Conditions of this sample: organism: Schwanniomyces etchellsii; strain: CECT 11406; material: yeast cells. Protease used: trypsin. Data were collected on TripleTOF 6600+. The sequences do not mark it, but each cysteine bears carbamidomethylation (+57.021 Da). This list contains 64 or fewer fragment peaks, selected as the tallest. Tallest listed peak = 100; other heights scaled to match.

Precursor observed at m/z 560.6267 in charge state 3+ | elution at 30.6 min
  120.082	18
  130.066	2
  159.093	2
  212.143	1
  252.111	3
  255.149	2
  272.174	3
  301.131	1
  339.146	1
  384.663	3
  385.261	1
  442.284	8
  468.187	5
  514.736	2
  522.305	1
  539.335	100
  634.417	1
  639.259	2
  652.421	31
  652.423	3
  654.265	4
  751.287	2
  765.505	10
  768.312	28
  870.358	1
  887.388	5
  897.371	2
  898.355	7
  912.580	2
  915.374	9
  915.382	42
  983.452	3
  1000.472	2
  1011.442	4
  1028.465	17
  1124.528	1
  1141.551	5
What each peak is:
- immonium F, 120.082
- immonium W, 159.093
- b2, 252.111
- y2-NH3, 255.149
- y2, 272.174
- WN internal, 301.131
- b3, 339.146
- b6 2+, 384.663
- y3, 385.261
- y4, 442.284
- b4, 468.187
- b8 2+, 514.736
- y5-NH3, 522.305
- y5, 539.335
- y6, 652.421
- b5, 654.265
- b6-NH3, 751.287
- y7, 765.505
- b6, 768.312
- a7, 887.388
- b7-H2O, 897.371
- b7-NH3, 898.355
- y8, 912.580
- b7, 915.374
- a8, 1000.472
- b8-NH3, 1011.442
- b8, 1028.465
- b9-NH3, 1124.528
- b9, 1141.551
Plausible peptides: {"NHSEWNFILPGIPR": "99%"}
Calculated mass: 1678.8580 Da | Precursor mass error: +0.2 ppm | Share of listed intensity explained: 83% | Backbone bonds with an ion: 11 of 13 | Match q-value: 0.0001 | Order taken from the database: N1-H2, P13-R14